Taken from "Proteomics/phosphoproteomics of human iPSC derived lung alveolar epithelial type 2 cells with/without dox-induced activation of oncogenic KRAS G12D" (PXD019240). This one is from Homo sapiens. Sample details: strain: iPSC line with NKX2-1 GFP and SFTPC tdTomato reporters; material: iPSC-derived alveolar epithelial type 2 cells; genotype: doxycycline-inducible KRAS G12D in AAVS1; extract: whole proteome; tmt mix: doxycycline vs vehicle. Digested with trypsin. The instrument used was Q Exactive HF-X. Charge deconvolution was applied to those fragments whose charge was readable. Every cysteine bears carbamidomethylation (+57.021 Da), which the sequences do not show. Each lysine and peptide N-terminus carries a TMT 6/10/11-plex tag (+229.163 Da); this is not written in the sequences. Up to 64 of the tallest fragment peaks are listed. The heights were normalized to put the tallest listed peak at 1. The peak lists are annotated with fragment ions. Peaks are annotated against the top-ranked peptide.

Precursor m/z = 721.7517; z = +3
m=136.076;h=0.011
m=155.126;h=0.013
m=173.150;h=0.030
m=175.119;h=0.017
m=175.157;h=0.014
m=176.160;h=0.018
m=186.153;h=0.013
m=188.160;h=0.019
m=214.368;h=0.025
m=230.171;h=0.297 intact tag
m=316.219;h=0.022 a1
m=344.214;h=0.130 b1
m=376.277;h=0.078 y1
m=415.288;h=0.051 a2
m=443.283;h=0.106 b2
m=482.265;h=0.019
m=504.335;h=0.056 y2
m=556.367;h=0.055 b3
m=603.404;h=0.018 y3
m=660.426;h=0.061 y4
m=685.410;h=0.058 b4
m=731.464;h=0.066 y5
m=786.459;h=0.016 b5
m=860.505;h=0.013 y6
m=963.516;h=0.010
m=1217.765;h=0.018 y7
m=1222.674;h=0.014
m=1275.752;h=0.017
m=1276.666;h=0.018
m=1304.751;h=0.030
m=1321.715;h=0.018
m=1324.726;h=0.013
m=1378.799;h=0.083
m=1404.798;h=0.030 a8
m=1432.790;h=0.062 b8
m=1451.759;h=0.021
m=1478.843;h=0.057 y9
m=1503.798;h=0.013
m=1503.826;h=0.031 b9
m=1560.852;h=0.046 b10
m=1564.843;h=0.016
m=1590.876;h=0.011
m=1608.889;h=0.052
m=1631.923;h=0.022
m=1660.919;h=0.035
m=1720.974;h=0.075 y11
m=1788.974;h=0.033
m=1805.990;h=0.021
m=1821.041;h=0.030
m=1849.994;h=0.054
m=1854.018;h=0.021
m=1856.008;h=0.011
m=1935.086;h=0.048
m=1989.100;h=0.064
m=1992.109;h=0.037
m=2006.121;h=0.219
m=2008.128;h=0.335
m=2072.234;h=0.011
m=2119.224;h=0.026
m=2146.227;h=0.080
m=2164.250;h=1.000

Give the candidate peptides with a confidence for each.
NVIETCKEAGVQK (confidence 99%)

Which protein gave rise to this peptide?
Sterol-4-alpha-carboxylate 3-dehydrogenase, decarboxylating (NSDHL, Q15738), residues 127 to 139.

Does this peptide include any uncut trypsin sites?
Uncut after K7; total 1.

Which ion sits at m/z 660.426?
m/z: 660.426 | Ion: y4 | Description: the last 4 residues (GVQK), charge 1+